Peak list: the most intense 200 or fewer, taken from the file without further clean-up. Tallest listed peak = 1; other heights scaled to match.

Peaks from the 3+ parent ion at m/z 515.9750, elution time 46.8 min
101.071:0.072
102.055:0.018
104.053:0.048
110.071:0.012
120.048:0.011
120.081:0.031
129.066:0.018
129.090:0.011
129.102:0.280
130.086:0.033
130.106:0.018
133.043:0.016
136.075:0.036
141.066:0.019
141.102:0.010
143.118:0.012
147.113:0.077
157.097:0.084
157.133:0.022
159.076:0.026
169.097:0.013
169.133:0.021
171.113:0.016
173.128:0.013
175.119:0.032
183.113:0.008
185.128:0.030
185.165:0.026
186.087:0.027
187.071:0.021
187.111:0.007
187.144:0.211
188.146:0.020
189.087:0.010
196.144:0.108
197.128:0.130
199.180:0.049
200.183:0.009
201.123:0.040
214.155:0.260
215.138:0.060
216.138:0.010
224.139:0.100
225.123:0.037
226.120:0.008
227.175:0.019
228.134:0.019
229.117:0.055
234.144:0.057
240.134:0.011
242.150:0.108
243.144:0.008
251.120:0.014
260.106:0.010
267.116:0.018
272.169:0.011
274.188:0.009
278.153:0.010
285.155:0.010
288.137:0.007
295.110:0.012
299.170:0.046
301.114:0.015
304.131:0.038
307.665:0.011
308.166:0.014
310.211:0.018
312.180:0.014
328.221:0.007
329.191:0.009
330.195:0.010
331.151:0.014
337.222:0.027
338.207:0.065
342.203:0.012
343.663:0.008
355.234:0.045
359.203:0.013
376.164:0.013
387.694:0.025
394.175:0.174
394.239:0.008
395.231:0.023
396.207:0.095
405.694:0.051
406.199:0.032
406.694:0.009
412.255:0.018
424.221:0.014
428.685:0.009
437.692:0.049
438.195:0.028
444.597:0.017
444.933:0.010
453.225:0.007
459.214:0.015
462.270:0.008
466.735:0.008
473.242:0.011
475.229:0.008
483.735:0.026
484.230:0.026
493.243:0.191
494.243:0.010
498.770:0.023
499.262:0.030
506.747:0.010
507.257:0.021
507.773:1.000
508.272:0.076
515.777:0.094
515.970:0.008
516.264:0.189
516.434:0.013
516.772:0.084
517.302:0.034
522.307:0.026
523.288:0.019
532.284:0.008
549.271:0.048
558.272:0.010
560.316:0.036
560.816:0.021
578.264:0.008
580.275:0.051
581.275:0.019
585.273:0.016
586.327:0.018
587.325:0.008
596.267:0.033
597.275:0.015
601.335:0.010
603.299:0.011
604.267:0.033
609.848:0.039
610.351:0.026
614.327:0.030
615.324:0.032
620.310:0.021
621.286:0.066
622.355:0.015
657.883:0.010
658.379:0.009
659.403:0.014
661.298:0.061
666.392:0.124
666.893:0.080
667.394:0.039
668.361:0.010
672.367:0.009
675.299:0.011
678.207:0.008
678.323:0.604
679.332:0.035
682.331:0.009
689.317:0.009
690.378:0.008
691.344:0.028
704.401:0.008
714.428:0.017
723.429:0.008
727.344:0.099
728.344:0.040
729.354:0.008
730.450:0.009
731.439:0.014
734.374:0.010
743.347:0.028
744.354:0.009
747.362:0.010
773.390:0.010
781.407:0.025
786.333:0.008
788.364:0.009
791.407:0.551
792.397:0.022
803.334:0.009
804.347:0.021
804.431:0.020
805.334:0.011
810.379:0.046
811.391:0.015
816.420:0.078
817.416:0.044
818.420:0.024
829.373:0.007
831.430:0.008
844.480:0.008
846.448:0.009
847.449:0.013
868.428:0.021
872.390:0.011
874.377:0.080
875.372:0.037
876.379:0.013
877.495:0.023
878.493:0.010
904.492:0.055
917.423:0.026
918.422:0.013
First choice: TILVNKYKINPSR (confidence 0.90)
PTMs: none | Elemental formula: C70H120N20O19 | Intensity explained: 12% | Bonds covered: 9 of 12
Annotation: a2 at 187.14 | b2-18 at 197.13 | y11^2 at 666.39 | y11^2 M+1 at 666.89 | b2 at 215.14 | y10^2 at 609.85 | y11^2 M+2 at 667.39 | immonium Y at 136.08 | y9^2 at 560.32 | y1 at 175.12 | y10^2 M+1 at 610.35 | y7 at 877.50 | y9^2 M+1 at 560.82 | a2 M+1 at 188.15 | b3-18 at 310.21 | y5 at 586.33 | y6 at 714.43 | y11^3 at 444.60 | y3 at 359.20 | y4 at 473.24 | y11^3 M+1 at 444.93 | y5-17^2 at 285.16 | y11-17^2 at 657.88 | y7 M+1 at 878.49 | y10-17^2 at 601.34 | y11-17^2 M+1 at 658.38 | parent^3 at 515.97 | y5 M+1 at 587.33 | b3 at 328.22
Probable second peptide in the scan: QLLGQVC[Carbamidomethyl]SK, charge 2, m/z 516.78; its peaks: y1 at 147.11 | y2 at 234.14 | b2 at 242.15 | b3 at 355.23 | y3 at 394.18 | b4 at 412.26 | y4 at 493.24 | y6 at 678.32 | y7 at 791.41 | y8 at 904.49

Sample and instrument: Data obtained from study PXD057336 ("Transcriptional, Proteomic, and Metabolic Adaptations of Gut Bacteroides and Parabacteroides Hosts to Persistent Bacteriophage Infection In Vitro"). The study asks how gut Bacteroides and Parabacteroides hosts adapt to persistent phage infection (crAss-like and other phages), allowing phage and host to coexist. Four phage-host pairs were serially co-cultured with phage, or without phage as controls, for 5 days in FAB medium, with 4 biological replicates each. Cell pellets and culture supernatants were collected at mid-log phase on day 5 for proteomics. Digestion was done with trypsin. Peptides were fragmented with HCD and the spectra were recorded on Orbitrap Exploris 480.